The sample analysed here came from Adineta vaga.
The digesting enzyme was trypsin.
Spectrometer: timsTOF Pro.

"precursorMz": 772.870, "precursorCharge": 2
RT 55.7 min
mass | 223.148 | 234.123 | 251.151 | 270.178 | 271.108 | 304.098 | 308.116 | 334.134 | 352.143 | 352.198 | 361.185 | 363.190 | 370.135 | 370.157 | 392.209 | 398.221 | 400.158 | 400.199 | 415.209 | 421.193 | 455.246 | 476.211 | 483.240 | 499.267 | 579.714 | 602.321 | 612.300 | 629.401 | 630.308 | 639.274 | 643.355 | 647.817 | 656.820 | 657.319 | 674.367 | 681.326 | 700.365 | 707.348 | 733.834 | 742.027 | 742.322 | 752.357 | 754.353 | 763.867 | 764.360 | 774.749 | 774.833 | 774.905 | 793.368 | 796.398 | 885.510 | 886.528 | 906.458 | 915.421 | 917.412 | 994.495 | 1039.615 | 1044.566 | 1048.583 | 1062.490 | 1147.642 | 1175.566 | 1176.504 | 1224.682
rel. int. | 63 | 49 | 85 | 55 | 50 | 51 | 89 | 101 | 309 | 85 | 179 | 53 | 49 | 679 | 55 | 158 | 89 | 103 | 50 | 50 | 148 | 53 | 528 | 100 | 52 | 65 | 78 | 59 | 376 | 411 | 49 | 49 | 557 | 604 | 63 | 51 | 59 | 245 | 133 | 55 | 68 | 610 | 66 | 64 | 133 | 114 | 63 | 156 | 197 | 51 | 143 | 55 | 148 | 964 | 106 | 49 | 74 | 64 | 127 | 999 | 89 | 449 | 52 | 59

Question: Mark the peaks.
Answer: 361.185: y3+ +ADR, 476.211: y4+ +D, 639.274: y5+ +Y, 752.357: y6+ +L, 915.421: y7+ +Y, 1062.490: y8+ +F, 1175.566: y9+ +L, 656.820: y10++ +H, 707.348: y11++ +T, 370.157: b3+ +MTH, 483.240: b4+ +L, 630.308: b5+ +F, 793.368: b6+ +Y, 906.458: b7+ +L, 647.817: y10-H2O++, 352.143: b3-H2O+, 612.300: b5-H2O+, 455.246: a4+, 763.867: precursor-H2O++, 764.360: precursor-NH3++, 251.151: internal HL, 352.198: internal THL, 398.221: internal HLF, 499.267: internal THLF, 657.319: y10++ M+1

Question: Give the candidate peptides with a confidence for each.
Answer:
1) MTHLFYLYDADR | 99%

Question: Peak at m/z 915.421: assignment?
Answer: m/z 915.421: y7+, the last 7 residues (YLYDADR), charge 1+.

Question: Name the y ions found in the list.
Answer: y3, y4, y5, y6, y7, y8, y9, y10 and y11.

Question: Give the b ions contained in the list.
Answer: b3, b4, b5, b6 and b7.

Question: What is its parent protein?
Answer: EF-hand domain-containing protein (EDS130_LOCUS25620, A0A815BNI8, Adineta ricciae), residues 13 to 24; it is shared, with other genes numbering 4.